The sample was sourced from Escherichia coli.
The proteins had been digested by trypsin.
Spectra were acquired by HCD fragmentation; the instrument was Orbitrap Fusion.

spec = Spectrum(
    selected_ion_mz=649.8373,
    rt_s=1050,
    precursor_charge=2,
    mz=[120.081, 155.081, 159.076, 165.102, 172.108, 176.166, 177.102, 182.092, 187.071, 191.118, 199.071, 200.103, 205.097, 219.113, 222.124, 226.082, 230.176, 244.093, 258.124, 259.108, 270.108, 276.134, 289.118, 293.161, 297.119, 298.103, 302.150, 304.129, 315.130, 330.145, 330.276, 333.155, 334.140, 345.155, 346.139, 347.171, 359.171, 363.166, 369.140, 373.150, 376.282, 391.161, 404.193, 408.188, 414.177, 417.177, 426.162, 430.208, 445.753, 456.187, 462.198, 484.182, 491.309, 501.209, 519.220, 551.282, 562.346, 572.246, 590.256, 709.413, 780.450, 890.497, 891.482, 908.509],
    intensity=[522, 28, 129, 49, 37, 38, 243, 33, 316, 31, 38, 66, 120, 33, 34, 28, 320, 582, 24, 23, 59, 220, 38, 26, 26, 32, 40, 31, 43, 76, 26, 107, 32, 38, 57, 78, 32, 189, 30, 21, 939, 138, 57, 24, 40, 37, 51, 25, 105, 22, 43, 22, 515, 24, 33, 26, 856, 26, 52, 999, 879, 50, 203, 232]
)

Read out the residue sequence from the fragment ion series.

Charge 2+ and m/z 649.8373 put the neutral mass of the precursor at 1297.660 Da.

y series, C-terminal residue first, counted from water plus a proton (19.018):
y1 376.282: +357.264 = K(+229.16)
y2 491.309: +115.027 = D
y3 562.346: +71.037 = A
y4 709.413: +147.067 = F
y5 780.450: +71.037 = A
y6 908.509: +128.059 = Q
From the end of the y ladder to the whole peptide (MH+): 390.16 = an unassigned stretch

b-ion ladder, read starting at the N-terminus, from a single proton (1.007):
b(n) 187.071: +186.064 = tentatively W, or A + D, or E + G, order unknown
b(n) 244.093: +57.022 = G
b(n) 391.161: +147.068 = F
b(n) 519.220: +128.059 = Q
b(n) 590.256: +71.036 = A

So far the sequence reads [186.064]GFQAFADK[+229.1629], with masses in place of the unread parts.

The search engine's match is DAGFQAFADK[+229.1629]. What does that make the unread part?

186.064 = DA (calculated 186.064)
Calculated mass 1297.651 Da; observed 1297.660 Da.

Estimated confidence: very high
What each peak is: 709.413 y4; 376.282 y1; 780.450 y5; 562.346 y3; 244.093 b3; 120.081 Imm-F; 491.309 y2; 187.071 b2; 177.102 GF-CO internal; 908.509 y6; 276.134 FQ internal; 891.482 y6-NH3; 363.166 a4; 391.161 b4; 159.076 a2; 205.097 GF internal; 333.155 GFQ internal; 445.753 y6-H2O(2+); 347.171 FQA internal; 200.103 QA internal; 404.193 AGFQ internal; 590.256 b6; 890.497 y6-H2O; 172.108 QA-CO internal; 219.113 AF internal; 519.220 b5; 334.140 FAD internal; 191.118 AF-CO internal; 226.082 b3-H2O; 572.246 b6-H2O; 501.209 b5-H2O; 373.150 b4-H2O